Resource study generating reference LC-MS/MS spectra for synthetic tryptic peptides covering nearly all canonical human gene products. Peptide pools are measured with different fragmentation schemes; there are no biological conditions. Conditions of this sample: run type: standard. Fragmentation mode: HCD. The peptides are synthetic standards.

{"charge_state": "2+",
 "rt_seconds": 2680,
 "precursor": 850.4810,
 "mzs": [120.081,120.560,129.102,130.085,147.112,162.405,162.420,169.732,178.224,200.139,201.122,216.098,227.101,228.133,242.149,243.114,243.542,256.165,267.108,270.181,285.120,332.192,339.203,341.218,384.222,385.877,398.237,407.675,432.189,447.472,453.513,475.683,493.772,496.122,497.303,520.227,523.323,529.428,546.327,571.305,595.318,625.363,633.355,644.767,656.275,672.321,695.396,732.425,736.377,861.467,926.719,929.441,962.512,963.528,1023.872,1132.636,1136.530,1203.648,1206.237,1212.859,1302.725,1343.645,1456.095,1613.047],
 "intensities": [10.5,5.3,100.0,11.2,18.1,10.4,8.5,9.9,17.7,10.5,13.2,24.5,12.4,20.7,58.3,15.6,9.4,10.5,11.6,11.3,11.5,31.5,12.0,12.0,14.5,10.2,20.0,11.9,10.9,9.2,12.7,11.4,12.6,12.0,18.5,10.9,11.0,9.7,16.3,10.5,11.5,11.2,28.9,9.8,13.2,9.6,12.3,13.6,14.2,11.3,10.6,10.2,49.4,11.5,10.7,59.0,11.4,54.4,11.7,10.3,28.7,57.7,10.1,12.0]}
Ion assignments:
147.112,y1 +K
332.192,y3 +NA
546.327,y5 +TI
633.355,y6 +S
732.425,y7 +V
861.467,y8 +E
962.512,y9 +T
1203.648,y12 +AGI
1302.725,y13 +V
270.181,b3 +GVI
398.237,b4 +Q
497.303,b5 +V
625.363,b7 +AG
130.085,y1-17
200.139,y2-18
201.122,y2-17
129.102,a2
228.133,internal-QV
242.149,internal-IQ
341.218,internal-VIQ
Possible identities: {"GVIQVAGITEVSTINAK": "99%"}
Modifications: none; Elemental formula: C74H130N20O25; Monoisotopic mass: 1698.9516 Da; Precursor error: -2.4 ppm; Cleavages seen: 11 of 16; Order not fixed by the main ion series: G1-I3, A6-G7, T13-I14, N15-A16